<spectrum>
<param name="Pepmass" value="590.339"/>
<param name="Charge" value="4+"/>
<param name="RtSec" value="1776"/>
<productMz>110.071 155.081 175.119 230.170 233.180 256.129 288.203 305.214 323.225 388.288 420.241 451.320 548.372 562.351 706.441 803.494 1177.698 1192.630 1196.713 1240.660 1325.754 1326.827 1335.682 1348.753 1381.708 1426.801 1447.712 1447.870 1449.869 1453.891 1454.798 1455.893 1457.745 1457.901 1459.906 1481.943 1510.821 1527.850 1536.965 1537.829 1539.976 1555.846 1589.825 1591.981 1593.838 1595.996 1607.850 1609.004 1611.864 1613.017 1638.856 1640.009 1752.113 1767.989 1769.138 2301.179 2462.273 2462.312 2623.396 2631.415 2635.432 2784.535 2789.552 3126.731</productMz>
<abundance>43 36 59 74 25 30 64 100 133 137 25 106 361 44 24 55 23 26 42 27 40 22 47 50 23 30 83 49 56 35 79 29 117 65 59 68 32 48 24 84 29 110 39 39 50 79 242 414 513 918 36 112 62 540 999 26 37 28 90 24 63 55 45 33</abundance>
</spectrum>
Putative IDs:
- EDSK[+304.2071]K[+304.2071]EETPGTPK[+304.2071], 90%
Elemental formula: C84[13C]21H175N19[15N]6O34
Calculated monoisotopic mass: 2357.3260 Da
Matched intensity: 15%
Protein match: Translocation protein SEC62 (Sec62, Q7TP42)
Neutral mass: 2357.327 Da
Stretches of unproven order: E1-K5, G10-T11
Fragment annotation:
* 451.320 = y1
* 548.372 = y2
* 706.441 = y4
* 803.494 = y5
* 1196.713 = b5
* 1325.754 = b6
* 1454.798 = b7
* 1555.846 = b8
* 1537.829 = b8-H2O
* 1426.801 = a7
* 1527.850 = a8
* 305.214 = cleaved tag

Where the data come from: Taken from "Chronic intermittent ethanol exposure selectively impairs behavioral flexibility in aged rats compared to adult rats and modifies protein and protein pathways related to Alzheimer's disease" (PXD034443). Source species: Rattus norvegicus. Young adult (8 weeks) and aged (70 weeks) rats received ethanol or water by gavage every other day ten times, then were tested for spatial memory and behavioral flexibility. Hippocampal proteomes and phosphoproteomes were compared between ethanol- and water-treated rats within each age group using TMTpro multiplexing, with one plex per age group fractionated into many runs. The sample: material: hippocampus; time: young adult (8 weeks old at start); tmt mix: ethanol gavage and water gavage rats; fraction: 19. Proteolysis was carried out with trypsin. Instrument used: Q Exactive HF.